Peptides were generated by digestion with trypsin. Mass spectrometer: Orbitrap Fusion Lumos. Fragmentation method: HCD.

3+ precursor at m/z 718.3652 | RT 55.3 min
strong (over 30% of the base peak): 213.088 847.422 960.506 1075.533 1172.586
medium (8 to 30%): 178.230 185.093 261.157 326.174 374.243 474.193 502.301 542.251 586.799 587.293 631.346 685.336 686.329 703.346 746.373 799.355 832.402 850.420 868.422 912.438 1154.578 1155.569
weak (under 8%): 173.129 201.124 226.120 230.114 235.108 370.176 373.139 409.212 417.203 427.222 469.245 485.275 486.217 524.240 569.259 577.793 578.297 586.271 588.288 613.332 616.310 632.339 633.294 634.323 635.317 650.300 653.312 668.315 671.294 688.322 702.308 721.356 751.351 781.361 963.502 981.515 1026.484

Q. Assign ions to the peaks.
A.
261.157 → y2 +NK
374.243 → y3 +I
502.301 → y4 +Q
631.346 → y5 +E
746.373 → y6 +D
847.422 → y7 +T
960.506 → y8 +L
1075.533 → y9 +D
1172.586 → y10 +P
586.799 → y10^2
201.124 → b2 +VT
634.323 → b6
721.356 → b7 +S
868.422 → b8 +F
981.515 → b9 +L
485.275 → y4-NH3
613.332 → y5-H2O
1154.578 → y10-H2O
1155.569 → y10-NH3
577.793 → y10-H2O^2
469.245 → b5-H2O
616.310 → b6-H2O
703.346 → b7-H2O
850.420 → b8-H2O
963.502 → b9-H2O
173.129 → a2
185.093 → internal PD-CO
213.088 → internal PD
230.114 → internal TQ
235.108 → internal FS
326.174 → internal LPD
373.139 → internal DEQ
427.222 → internal PDLT
542.251 → internal PDLTD
671.294 → internal PDLTDE

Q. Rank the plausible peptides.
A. VTQGTFSFLPDLTDEQINK 99%

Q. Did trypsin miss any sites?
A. No.